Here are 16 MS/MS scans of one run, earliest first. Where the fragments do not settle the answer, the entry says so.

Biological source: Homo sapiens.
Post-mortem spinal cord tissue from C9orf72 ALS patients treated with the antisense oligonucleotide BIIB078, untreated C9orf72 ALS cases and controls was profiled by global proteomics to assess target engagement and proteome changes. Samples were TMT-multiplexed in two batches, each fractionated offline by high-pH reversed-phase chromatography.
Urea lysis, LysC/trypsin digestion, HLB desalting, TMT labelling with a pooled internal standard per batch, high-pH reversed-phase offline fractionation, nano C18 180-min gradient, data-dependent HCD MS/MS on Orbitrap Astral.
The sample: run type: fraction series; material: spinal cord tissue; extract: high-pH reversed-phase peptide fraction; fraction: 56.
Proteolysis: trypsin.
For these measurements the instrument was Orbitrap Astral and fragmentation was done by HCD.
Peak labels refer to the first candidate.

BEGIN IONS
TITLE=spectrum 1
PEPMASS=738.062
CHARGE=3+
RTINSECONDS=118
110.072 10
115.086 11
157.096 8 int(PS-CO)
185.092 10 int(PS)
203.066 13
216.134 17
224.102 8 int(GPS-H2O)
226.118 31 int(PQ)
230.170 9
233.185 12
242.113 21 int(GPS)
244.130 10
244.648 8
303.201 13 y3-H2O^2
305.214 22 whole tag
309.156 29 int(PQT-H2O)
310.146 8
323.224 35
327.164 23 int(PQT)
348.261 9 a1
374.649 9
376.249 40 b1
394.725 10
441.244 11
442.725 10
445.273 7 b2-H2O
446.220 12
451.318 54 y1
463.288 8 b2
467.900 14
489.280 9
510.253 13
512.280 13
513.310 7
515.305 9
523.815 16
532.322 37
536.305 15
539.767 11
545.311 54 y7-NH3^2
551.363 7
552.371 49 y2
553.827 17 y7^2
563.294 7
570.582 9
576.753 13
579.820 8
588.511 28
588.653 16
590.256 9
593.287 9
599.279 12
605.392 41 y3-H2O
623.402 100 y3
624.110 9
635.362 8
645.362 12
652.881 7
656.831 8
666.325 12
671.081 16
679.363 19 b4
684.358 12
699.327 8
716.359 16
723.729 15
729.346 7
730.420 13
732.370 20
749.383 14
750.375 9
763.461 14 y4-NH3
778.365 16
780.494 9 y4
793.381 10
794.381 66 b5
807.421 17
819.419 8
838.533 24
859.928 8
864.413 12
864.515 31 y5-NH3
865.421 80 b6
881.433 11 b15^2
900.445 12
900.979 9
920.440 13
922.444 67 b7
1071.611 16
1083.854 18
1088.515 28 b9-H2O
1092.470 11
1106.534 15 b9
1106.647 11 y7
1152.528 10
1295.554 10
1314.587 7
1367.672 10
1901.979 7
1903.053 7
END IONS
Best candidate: [+304.2071]-ASSEDAGPSPQTR[+0.9840]ATK[+304.2071] [0.90]
Source protein: Sickle tail protein homolog (KIAA1217, Q5T5P2) | Protein's organism: Homo sapiens | Observed mass: 2211.164 Da

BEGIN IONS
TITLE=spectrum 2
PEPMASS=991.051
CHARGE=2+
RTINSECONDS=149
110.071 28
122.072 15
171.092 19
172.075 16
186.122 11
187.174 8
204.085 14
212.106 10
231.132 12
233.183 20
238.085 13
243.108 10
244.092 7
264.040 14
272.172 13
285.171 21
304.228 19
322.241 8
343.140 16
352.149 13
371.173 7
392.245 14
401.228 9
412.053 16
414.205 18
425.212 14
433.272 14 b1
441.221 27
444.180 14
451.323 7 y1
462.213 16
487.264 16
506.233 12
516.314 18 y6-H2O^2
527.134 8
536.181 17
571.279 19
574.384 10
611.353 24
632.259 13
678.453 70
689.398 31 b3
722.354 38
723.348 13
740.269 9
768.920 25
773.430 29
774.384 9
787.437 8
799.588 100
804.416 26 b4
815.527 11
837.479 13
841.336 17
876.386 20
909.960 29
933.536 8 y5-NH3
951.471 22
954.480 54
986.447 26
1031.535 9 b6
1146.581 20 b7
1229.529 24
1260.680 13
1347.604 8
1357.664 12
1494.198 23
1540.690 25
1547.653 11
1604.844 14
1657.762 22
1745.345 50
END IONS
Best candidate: [+304.2071]-QQQDQVDRN[+0.9840]IK[+304.2071] [0.45]
Observed mass: 1980.087 Da

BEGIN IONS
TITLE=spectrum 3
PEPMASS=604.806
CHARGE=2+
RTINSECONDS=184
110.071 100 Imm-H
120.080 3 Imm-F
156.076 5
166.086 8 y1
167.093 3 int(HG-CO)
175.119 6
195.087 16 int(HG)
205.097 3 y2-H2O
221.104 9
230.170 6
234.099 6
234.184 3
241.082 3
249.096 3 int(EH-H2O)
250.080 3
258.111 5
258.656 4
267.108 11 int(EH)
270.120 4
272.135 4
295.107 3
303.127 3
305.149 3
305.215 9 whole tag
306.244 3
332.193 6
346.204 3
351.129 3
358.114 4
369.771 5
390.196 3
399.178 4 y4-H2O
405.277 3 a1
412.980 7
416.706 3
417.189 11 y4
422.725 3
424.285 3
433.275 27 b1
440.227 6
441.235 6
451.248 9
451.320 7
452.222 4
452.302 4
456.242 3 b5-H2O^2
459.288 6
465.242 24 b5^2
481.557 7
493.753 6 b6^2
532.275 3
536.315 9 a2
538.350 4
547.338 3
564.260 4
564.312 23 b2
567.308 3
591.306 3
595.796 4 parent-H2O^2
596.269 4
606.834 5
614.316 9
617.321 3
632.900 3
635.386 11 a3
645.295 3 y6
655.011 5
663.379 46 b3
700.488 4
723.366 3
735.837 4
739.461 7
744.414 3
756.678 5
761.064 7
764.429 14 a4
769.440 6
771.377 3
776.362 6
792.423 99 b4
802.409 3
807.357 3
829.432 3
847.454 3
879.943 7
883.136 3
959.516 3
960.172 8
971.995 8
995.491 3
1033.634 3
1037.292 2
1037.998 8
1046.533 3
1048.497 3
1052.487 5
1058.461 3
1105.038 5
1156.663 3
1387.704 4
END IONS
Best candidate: [+304.2071]-QMVEHGGF [0.98]
Source protein: Cytoplasmic dynein 1 heavy chain 1 (DYNC1H1, Q14204) | Protein's organism: Homo sapiens | Observed mass: 1207.597 Da

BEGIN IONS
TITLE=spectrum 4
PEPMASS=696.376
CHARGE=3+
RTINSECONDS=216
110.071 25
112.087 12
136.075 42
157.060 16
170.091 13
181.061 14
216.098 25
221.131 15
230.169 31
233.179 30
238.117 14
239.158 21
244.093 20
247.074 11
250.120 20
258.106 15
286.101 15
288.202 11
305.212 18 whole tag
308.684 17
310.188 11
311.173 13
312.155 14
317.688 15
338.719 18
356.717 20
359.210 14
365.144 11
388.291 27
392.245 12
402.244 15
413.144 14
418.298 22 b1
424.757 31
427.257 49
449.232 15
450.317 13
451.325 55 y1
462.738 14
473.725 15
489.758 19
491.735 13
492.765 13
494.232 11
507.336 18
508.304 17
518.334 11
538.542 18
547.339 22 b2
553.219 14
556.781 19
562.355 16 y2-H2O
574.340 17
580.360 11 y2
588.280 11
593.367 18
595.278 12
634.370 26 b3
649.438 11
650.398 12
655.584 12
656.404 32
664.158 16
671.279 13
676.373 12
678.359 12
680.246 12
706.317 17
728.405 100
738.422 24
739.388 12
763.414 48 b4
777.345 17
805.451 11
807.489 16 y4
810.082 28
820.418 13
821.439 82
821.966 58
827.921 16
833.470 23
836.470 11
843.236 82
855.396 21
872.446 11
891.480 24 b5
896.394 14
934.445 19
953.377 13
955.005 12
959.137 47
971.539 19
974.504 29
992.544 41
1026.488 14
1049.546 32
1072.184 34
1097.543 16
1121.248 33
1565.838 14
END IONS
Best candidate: [+304.2071]-LESEQSTSNLNEK[+304.2071] [0.90]
Source protein: Double-strand-break repair protein rad21 homolog (RAD21, O60216) | Protein's organism: Homo sapiens | Observed mass: 2086.106 Da

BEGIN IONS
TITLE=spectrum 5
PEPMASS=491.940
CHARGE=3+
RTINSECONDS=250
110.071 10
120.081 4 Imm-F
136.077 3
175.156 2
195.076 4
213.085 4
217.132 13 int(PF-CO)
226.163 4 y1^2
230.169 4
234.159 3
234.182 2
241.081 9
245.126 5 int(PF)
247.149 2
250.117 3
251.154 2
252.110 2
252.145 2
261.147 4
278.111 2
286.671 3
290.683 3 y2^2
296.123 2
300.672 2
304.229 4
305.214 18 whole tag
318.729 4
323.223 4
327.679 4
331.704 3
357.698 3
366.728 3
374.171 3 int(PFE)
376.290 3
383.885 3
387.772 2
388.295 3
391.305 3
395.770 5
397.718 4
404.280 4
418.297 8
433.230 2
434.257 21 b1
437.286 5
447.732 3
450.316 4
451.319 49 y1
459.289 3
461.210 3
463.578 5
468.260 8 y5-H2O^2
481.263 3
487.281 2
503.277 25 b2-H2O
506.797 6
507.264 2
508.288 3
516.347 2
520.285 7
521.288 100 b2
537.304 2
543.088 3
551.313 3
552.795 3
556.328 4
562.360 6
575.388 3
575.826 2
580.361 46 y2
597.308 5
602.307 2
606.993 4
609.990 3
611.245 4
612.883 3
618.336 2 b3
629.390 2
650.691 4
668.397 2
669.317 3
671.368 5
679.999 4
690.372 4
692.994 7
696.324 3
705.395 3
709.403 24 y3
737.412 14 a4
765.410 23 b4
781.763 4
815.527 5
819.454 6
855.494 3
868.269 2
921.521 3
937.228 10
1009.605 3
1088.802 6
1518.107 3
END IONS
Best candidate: [+304.2071]-ESPFEEK[+304.2071] [0.98]
Source protein: Microtubule-associated protein 1B (MAP1B, P46821) | Protein's organism: Homo sapiens | Observed mass: 1472.798 Da

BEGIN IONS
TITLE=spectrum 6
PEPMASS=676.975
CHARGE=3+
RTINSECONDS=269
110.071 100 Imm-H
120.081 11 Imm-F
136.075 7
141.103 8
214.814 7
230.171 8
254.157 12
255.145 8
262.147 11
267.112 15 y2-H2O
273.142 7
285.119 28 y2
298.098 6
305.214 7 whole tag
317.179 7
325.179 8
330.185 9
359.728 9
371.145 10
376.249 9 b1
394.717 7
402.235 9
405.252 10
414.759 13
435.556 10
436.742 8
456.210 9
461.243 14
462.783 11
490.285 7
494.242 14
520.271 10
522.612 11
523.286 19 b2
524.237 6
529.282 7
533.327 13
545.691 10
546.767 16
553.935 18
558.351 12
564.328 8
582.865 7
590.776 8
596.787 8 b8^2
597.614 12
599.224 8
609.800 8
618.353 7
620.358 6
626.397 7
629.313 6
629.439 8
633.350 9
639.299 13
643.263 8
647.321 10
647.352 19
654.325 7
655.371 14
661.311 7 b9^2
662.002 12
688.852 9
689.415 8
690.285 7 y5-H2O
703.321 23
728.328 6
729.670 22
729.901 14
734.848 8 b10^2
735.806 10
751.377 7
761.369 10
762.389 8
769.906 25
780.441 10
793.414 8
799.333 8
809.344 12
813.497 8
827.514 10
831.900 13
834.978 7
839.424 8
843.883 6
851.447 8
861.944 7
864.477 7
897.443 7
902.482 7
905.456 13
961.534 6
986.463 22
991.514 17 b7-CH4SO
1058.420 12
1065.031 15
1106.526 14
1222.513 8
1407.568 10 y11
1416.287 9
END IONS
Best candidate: [+304.2071]-AM[+15.9949]VTTAC[+57.0215]HEFFEHE [0.60]
Observed mass: 2027.903 Da

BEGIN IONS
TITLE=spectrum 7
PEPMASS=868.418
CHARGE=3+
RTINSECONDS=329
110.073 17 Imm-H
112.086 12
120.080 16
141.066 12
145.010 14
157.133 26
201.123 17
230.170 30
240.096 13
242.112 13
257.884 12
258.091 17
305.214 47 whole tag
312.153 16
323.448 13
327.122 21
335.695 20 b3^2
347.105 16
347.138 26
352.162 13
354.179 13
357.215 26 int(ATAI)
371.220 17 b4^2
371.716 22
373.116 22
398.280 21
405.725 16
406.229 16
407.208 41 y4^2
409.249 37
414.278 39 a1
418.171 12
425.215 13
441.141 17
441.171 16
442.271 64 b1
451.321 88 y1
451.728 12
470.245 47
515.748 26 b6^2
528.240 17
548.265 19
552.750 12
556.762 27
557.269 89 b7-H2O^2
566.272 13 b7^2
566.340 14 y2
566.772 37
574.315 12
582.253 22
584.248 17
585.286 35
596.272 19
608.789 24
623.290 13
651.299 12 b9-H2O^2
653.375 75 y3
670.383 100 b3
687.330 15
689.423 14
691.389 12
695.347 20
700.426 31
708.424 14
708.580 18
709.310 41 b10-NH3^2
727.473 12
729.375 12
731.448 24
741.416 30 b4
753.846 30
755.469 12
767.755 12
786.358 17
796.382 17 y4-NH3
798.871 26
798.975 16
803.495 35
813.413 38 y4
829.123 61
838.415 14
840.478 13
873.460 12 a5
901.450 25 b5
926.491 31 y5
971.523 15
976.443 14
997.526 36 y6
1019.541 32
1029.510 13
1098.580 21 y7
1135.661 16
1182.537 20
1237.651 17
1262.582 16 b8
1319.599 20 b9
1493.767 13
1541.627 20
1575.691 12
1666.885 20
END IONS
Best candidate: [+304.2071]-HLDAC[+57.0215]ETMGN[+0.9840]ATAIC[+57.0215]SDK[+304.2071] [0.95]
Observed mass: 2602.232 Da

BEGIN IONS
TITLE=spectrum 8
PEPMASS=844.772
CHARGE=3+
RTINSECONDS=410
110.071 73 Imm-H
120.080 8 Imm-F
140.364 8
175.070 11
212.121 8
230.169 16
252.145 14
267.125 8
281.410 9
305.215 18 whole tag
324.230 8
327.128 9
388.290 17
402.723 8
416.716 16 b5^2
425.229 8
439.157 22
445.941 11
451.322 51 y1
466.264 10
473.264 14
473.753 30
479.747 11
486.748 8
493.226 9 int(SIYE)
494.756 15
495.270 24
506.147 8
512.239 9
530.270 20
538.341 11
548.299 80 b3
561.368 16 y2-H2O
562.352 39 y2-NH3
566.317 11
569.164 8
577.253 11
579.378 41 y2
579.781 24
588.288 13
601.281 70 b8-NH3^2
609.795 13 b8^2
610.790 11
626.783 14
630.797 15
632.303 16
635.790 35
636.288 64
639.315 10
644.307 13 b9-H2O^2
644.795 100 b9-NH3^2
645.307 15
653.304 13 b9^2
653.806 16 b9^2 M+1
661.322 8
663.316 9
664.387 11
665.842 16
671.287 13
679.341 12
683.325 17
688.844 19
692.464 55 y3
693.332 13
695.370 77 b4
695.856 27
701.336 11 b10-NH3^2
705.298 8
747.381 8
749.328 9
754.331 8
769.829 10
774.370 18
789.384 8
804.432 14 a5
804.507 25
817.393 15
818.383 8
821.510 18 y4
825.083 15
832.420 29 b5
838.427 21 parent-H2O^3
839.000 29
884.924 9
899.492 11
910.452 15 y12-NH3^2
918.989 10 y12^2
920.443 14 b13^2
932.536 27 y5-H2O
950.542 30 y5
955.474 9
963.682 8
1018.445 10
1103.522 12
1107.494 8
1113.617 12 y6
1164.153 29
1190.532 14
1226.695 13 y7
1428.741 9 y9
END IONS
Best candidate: [+304.2071]-AGDFHRN[+0.9840]DSIYEELQK[+304.2071] picked at isotope +1 [0.90]
Source protein: Bis(5'-adenosyl)-triphosphatase (FHIT, P49789) | Protein's organism: Homo sapiens | Observed mass: 2531.294 Da (M+1 peak)

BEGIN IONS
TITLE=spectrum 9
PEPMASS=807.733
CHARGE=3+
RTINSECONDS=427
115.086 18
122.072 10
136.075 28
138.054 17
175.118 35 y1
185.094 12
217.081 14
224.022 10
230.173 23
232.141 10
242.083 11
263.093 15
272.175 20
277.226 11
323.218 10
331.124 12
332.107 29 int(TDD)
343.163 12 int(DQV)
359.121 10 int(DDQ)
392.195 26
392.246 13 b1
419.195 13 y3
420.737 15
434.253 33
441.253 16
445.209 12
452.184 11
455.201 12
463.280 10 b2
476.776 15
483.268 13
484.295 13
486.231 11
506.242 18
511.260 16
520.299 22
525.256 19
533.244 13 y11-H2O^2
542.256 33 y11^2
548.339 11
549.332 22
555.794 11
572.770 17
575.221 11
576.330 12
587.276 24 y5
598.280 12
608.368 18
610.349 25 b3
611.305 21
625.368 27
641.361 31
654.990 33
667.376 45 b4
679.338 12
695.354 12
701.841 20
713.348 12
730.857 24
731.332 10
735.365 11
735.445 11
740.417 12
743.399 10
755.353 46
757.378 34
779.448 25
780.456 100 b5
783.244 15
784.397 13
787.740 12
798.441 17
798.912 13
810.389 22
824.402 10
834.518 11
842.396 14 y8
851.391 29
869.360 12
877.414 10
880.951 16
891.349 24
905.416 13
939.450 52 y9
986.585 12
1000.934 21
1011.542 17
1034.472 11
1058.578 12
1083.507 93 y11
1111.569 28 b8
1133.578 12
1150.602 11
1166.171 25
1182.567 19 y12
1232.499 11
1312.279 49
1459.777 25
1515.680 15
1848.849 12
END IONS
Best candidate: [+304.2071]-SAFGLTDDQVSGPPSAPAEDR [0.99]
Source protein: Protein TFG (TFG, Q92734) | Protein's organism: Homo sapiens | Observed mass: 2420.177 Da

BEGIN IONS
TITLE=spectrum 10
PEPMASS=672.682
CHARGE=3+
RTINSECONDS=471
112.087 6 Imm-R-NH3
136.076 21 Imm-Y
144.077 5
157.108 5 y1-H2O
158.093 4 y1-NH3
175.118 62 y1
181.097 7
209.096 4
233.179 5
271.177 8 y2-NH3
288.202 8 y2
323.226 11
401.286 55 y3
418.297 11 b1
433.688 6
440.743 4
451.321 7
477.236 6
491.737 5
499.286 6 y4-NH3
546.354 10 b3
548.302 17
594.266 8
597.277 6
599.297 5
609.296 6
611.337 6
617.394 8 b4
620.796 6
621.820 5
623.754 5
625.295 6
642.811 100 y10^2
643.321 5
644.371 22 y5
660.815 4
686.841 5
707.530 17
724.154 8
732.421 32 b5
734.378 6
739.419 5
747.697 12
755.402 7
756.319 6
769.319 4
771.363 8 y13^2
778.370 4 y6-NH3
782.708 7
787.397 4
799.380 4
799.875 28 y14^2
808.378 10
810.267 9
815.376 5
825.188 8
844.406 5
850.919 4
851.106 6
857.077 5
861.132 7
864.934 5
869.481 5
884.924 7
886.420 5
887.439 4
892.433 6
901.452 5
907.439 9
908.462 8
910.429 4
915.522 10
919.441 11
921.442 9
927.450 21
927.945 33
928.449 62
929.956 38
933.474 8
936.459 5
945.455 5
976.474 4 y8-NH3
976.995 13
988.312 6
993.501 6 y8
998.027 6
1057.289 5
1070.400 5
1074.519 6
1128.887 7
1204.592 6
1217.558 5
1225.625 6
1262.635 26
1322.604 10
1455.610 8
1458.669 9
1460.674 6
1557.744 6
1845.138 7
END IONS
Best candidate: [+304.2071]-IGAADYQPTEQDILR, carrying a sodium ion in place of a proton (+21.982 Da) at an undetermined site [0.90]
Source protein: Guanine nucleotide-binding protein G(o) subunit alpha (GNAO1, P09471) | Protein's organism: Homo sapiens | Observed mass: 2015.024 Da

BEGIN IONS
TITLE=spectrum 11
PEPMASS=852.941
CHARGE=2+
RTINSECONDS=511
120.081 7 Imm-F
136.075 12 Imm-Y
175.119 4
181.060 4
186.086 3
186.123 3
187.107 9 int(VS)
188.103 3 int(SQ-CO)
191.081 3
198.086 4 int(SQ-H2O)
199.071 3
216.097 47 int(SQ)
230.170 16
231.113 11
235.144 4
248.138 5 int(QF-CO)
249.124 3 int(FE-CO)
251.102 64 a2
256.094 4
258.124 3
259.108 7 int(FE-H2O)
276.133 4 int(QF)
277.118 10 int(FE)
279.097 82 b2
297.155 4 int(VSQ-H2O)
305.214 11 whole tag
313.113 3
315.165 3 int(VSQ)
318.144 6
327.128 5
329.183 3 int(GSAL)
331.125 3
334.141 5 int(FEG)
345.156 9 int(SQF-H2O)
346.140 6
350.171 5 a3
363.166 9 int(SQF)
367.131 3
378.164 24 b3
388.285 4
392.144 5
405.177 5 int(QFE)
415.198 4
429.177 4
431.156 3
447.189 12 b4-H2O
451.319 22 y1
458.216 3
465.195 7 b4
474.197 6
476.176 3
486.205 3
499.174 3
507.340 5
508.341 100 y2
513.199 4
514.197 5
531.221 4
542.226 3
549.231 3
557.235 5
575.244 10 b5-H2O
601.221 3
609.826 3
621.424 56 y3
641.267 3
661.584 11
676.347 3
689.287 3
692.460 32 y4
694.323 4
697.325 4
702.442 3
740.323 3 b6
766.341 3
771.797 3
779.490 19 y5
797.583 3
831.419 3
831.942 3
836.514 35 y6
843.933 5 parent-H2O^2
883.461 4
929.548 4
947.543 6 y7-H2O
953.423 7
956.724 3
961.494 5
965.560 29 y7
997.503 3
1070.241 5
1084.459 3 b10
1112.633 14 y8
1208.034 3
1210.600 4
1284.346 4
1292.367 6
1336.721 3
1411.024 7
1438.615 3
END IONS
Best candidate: DYVSQFEGSALGK[+304.2071] [0.99]
Source protein: Apolipoprotein A-I (APOA1, P02647) | Protein's organism: Homo sapiens | Observed mass: 1703.867 Da

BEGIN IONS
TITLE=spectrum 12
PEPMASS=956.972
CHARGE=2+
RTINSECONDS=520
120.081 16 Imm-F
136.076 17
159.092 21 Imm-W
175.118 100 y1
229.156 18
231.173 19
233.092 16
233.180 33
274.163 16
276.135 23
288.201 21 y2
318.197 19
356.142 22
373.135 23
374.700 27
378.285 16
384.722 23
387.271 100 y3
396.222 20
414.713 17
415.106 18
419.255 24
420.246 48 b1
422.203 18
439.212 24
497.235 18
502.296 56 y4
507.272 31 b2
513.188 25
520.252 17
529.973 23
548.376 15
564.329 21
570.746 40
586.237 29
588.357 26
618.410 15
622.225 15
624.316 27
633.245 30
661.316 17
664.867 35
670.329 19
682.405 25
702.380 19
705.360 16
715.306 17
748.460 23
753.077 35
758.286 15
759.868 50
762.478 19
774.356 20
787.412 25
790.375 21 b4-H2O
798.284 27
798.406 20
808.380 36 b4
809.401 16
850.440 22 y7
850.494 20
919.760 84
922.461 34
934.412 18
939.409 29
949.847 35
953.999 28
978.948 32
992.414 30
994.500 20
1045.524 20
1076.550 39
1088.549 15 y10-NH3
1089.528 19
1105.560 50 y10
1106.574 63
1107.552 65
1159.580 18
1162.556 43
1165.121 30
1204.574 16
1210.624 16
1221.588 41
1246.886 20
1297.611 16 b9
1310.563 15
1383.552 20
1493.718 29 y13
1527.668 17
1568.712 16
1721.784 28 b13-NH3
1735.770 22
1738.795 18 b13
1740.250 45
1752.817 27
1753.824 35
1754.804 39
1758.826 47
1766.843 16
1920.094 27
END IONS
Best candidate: [+304.2071]-N[+0.9840]SWDSPAFSNDVIR [0.98]
Source protein: IQ motif and SEC7 domain-containing protein 1 (IQSEC1, Q6DN90) | Protein's organism: Homo sapiens | Observed mass: 1911.929 Da

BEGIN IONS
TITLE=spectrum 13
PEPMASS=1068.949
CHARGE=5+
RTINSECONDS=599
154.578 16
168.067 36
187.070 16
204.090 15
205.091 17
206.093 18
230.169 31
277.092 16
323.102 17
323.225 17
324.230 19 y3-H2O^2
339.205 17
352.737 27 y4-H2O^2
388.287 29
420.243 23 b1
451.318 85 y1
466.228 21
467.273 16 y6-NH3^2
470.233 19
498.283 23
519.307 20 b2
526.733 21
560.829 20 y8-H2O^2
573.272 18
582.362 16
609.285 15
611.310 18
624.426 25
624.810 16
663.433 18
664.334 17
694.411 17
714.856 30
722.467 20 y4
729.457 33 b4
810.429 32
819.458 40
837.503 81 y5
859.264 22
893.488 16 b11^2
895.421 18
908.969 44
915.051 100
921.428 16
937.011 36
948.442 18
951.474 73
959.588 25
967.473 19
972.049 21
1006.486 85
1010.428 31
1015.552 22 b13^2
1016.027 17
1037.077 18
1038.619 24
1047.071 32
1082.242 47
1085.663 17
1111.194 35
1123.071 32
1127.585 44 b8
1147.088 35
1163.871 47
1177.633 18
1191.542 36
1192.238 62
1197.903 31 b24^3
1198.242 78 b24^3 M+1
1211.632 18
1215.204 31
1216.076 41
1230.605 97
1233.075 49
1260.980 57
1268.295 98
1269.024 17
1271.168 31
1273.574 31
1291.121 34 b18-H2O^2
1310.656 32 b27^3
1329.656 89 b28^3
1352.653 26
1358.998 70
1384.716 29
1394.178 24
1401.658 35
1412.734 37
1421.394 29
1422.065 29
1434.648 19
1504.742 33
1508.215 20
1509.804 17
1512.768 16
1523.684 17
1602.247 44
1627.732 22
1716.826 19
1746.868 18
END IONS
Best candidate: [+304.2071]-DVPLGPEDPK[+304.2071]EEDGSFDYSDEDNK[+304.2071]PLQGSQTSLDGTIK[+304.2071] picked at isotope +1 [0.85]
Source protein: Neurofascin (NFASC, O94856) | Protein's organism: Homo sapiens | Observed mass: 5339.709 Da (M+1 peak)

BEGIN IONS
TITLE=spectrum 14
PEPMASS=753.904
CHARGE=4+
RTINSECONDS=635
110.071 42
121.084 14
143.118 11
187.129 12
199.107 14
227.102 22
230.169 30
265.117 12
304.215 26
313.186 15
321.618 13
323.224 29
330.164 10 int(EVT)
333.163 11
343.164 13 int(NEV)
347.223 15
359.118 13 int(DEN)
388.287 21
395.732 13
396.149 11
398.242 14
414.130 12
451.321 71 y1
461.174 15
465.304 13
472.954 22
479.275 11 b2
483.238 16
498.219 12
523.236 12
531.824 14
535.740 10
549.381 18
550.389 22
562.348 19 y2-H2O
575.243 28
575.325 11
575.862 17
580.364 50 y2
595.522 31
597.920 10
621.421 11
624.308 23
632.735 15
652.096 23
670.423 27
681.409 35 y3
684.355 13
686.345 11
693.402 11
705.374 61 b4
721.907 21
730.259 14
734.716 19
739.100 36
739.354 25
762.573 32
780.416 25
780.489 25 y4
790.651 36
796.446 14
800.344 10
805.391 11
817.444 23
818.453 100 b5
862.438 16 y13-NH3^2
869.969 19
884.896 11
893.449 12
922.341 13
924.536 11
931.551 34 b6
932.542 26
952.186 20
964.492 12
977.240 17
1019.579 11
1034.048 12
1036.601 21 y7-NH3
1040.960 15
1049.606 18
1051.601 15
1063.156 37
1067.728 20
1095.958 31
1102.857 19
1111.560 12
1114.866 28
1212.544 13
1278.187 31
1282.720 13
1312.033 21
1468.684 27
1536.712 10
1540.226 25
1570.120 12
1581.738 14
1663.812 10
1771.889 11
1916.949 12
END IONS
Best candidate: [+304.2071]-SSPELLPSGVTDENEVTTAVTEK[+304.2071] picked at isotope +1 [0.90]
Source protein: Epidermal growth factor receptor substrate 15 (EPS15, P42566) | Protein's organism: Homo sapiens | Observed mass: 3011.587 Da (M+1 peak)

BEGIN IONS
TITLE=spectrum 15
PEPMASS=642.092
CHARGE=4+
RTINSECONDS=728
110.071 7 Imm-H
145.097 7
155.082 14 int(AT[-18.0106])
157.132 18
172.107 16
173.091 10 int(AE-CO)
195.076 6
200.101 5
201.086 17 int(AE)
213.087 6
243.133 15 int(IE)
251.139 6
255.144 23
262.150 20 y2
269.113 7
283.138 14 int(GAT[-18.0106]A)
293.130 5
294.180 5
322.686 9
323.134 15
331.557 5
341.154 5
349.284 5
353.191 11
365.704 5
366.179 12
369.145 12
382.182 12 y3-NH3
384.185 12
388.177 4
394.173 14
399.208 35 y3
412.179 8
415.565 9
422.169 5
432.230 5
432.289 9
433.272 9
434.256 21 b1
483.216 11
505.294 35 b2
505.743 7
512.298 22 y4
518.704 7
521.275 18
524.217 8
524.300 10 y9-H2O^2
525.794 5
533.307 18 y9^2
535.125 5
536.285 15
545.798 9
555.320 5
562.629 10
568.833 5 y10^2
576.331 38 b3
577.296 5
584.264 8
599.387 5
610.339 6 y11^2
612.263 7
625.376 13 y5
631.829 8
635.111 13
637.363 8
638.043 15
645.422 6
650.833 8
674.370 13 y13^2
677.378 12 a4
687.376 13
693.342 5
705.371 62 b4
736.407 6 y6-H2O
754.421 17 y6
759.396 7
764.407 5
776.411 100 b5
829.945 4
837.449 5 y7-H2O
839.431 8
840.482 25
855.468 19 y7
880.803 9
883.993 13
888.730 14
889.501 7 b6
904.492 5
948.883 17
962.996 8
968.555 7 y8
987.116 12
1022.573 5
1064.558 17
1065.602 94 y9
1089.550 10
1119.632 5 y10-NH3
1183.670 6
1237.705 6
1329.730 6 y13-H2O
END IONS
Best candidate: [+304.2071]-EAAEAIEAEGAT[-18.0106]APLTELLHSR [0.85]
Source protein: Catenin beta-1 (CTNNB1, P35222) | Protein's organism: Homo sapiens | Observed mass: 2564.339 Da

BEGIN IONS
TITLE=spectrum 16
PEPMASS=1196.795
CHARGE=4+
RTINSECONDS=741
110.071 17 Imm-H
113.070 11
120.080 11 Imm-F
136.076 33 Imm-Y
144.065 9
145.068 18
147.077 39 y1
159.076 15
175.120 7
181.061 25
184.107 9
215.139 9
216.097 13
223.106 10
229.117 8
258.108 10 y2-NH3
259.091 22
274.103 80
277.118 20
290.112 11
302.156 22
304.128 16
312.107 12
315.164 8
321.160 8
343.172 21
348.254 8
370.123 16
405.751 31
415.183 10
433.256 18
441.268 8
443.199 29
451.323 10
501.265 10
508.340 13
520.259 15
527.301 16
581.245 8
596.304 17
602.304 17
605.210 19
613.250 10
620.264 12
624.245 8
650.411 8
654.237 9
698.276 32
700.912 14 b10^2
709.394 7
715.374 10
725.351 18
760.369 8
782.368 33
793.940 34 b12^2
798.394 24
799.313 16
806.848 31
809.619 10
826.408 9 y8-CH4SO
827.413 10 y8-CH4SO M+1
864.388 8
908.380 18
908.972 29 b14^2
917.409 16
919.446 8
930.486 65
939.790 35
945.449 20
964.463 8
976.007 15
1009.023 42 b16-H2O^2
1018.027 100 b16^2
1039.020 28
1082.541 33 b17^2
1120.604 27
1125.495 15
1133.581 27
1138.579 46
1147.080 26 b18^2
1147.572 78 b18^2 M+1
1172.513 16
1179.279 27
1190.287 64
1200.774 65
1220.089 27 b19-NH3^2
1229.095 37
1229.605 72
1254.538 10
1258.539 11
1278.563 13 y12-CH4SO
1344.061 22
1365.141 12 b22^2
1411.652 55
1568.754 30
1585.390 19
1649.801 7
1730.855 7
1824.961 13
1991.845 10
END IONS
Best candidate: [+304.2071]-SFRPLLGLPDADDDAFEEYSADVEEEEPEADHPQM[+15.9949]GVSQQ picked at isotope +1 [0.35] or [+304.2071]-SFRPLLGLPDADDDAFEEYSADVEEEEPEADHP[+15.9949]QMGVSQQ picked at isotope +1 [0.10] or [+304.2071]-SFRPLLGLPDADDDAFEEYSADVEEEEP[+15.9949]EADHPQMGVSQQ picked at isotope +1 [0.10]
Observed mass: 4783.151 Da (M+1 peak)